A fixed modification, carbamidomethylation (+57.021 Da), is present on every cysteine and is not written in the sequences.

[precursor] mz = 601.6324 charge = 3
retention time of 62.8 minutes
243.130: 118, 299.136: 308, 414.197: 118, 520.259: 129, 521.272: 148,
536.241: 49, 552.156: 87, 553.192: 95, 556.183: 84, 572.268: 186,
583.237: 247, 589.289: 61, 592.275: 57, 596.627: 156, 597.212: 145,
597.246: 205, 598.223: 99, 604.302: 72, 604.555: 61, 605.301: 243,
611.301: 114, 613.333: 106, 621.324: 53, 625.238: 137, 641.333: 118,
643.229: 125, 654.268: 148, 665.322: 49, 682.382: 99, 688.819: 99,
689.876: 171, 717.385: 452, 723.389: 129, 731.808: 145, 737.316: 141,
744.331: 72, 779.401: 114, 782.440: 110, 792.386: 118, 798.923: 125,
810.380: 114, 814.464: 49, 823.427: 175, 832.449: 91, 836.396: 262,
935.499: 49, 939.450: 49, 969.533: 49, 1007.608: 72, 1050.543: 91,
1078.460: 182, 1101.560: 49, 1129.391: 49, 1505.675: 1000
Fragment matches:
ion	m/z
y5	604.302
y11²⁺	688.819
y6	717.385
y12-H2O²⁺	744.331
y8	935.499
b8	939.450
y12	1505.675
Likeliest peptide: ALIEYYDAFIADDRK (90%)
Chemical formula: C83H123N19O26 | Theoretical neutral mass: 1801.8887 Da | Mass error: -7.4 ppm | Bond coverage: 6 of 14 | Measured neutral mass: 1801.875 Da | Residues the ladder does not order: A1-I3, Y5-D7, A11-K15

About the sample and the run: Digestion protease: trypsin.